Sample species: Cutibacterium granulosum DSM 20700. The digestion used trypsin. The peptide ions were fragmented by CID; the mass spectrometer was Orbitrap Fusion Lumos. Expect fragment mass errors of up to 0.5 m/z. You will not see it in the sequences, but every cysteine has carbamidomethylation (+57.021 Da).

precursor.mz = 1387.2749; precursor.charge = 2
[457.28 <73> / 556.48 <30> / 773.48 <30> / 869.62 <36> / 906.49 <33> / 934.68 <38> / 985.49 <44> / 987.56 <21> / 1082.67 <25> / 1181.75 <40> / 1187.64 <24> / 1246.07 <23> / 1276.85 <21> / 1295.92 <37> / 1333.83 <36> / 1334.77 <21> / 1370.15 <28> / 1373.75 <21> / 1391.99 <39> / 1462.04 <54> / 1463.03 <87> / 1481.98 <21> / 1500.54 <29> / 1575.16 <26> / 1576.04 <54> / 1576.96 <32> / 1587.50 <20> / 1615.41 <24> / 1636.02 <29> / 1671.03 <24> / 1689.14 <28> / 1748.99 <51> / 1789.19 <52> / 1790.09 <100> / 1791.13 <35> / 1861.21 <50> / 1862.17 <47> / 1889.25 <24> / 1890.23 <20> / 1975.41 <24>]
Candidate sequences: {"TEQIETALVTLLAGGHLLLEDVPGVGK": "90%"}
Modified residues: none | Formula: C124H209N31O40 | Monoisotopic mass: 2772.5273 Da | Precursor error: +2.9 ppm | Share of listed intensity explained: 46% | Cleavages seen: 10 of 26 | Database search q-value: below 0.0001 | Observed mass: 2772.535 Da | Order taken from the database: T1-A7, L8-V9, T10-L11, A13-G14, H16-L18, E20-D21, P23-K27
Peak identities:
mz,ion
457.28,y5
556.48,y6
773.48,b7
869.62,b8-NH3
985.49,b9
987.56,b19++
1181.75,b11-H2O
1276.85,y12
1295.92,b12-NH3
1333.83,y13
1334.77,y13 M+1
1373.75,y14-NH3
1462.04,y15
1575.16,y16
1671.03,y17-NH3
1789.19,y18
1861.21,b18
1862.17,b18 M+1